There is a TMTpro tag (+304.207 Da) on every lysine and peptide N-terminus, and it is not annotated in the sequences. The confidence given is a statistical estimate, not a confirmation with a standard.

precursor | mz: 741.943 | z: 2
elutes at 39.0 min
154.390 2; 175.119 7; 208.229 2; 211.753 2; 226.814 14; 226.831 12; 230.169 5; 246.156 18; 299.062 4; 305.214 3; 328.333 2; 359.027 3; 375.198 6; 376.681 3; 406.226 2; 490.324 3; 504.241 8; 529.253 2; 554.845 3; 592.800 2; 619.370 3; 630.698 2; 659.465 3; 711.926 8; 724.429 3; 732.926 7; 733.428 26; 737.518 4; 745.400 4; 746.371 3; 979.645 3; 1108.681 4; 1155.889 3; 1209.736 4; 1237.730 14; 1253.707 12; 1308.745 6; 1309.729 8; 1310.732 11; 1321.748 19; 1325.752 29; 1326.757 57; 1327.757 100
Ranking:
1. KLEEEAR, 0.98
Formula: C52[13C]14H113N13[15N]4O20 | Share of listed intensity explained: 26% | Bonds covered: 5 of 6 | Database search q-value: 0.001 | Order not fixed by the main ion series: L2-E3
Explained peaks:
175.119: y1
246.156: y2
375.198: y3
504.241: y4
746.371: y6
737.518: b1
979.645: b3
1108.681: b4
554.845: b4²⁺
1237.730: b5
619.370: b5²⁺
1209.736: a5
732.926: p-H2O²⁺
733.428: p-NH3²⁺
305.214: tag ion

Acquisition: Digestion was done with trypsin. MS instrument: Orbitrap Fusion Lumos.